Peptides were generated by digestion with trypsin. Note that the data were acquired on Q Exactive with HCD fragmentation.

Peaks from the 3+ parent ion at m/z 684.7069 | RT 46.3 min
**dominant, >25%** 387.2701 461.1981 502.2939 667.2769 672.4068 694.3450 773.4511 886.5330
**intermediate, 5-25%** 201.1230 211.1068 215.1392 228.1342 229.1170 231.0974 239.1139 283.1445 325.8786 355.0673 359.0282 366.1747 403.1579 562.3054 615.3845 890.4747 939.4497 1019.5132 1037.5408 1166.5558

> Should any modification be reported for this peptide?
Modifications to report: none.

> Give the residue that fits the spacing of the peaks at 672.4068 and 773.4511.
Between the peaks lies a gap of 101.0443, matching threonine (T), for which the residue mass is 101.0477.

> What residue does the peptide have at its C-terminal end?
R (arginine).

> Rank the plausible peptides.
VQVEHTITEEITGIDIVR
Estimated confidence: 0.99
Not ruled out: none found

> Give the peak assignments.
773.4511 [y7], 672.4068 [y6], 387.2701 [y3], 502.2939 [y4], 694.3450 [b6], 886.5330 [y8], 228.1342 [b2], 1037.5408 [b9], 1166.5558 [b10], 201.1230 [int VE-CO], 1019.5132 [b9-H2O], 890.4747 [b8-H2O], 211.1068 [b2-NH3], 615.3845 [y5], 215.1392 [int TI], 366.1747 [int VEH], 239.1139 [int HT], 231.0974 [int TE], 229.1170 [int VE]

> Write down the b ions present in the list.
b2, b6, b9 and b10.

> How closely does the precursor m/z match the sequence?
By calculation the m/z is 684.7039, which means an error of +4.4 ppm.

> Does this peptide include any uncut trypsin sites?
None.